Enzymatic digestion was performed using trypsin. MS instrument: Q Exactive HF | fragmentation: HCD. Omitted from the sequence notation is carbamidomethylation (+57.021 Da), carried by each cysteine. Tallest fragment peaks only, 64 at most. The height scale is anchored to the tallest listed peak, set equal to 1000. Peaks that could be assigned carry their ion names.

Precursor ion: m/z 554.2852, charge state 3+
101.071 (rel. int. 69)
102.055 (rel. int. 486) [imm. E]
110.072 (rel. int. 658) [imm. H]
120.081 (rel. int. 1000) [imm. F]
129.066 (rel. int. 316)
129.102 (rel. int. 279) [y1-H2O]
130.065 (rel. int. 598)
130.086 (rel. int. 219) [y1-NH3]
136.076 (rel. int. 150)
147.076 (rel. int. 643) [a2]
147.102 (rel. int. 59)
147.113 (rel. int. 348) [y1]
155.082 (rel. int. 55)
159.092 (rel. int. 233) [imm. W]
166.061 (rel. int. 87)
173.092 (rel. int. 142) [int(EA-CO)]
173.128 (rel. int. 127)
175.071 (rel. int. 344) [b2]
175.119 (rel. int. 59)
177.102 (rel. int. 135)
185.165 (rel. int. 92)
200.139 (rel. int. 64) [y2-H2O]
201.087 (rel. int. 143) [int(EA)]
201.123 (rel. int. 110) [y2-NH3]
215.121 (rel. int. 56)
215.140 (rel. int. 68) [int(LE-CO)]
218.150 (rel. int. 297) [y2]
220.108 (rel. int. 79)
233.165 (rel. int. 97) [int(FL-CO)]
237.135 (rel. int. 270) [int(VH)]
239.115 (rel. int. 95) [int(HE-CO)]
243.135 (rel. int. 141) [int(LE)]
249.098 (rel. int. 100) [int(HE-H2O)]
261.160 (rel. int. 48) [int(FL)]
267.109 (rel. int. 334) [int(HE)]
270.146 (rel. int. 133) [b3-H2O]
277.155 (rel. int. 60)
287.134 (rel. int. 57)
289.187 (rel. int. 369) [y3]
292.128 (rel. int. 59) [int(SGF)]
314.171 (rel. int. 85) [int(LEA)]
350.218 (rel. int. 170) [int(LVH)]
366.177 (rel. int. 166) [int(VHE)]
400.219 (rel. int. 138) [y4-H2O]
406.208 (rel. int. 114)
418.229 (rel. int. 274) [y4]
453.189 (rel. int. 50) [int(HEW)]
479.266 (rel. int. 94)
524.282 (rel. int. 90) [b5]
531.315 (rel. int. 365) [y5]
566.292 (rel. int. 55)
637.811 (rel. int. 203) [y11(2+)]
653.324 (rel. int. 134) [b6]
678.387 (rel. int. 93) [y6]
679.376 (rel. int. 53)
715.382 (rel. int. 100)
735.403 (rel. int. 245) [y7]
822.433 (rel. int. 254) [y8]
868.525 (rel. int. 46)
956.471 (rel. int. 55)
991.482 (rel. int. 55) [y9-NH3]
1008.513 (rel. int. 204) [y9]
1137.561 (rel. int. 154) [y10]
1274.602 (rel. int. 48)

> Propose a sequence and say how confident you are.
SSLVHEWSGFLEAAK (99%)

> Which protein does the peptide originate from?
Uncharacterized protein (CHLRE_09g392282v5, A0A2K3DE97), residues 3057 to 3071.

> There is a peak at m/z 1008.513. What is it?
m/z 1008.513: y9, the last 9 residues (WSGFLEAAK), charge 1+.

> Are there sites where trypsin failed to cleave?
No missed cleavages.